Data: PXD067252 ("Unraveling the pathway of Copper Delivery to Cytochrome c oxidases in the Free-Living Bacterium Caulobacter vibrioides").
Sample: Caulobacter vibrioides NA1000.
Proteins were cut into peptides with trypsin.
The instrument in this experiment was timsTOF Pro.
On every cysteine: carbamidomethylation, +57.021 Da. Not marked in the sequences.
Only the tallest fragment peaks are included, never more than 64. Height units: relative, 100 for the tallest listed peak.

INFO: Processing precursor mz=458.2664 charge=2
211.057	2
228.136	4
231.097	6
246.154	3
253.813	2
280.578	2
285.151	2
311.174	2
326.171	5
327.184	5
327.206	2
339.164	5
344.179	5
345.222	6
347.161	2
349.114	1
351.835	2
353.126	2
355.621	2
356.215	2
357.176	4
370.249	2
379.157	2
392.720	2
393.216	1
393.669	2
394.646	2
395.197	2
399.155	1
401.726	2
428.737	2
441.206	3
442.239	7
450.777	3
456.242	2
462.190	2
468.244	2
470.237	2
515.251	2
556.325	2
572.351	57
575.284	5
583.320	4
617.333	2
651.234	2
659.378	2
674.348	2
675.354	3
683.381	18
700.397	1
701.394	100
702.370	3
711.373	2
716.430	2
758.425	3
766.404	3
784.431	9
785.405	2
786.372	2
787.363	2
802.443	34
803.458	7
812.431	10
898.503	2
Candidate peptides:
1) LTELNVAR	0.99
Modified residues: none
Calculated mass: 914.5185 Da
Matched intensity: 71%
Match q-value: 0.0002
Protein match: Carbonic anhydrase (CCNA_03684, A0A0H3CC78)
Position in protein: 145-152
Organism: Caulobacter vibrioides
Order not shown by the fragments: L4-N5, A7-R8
Peak assignments: 701.394 is y6+ | 572.351 is y5+ | 802.443 is y7+ | 683.381 is y6-H2O+ | 784.431 is y7-H2O+ | 442.239 is y4-NH3+ | 345.222 is y3+ | 231.097 is int TE | 326.171 is b3-H2O+ | 339.164 is int ELN-H2O | 344.179 is b3+ | 357.176 is int ELN | 228.136 is int LN | 246.154 is y2+ | 401.726 is y7++ | 785.405 is y7-NH3+ | 392.720 is y7-H2O++ | 456.242 is int ELNV | 393.216 is y7-NH3++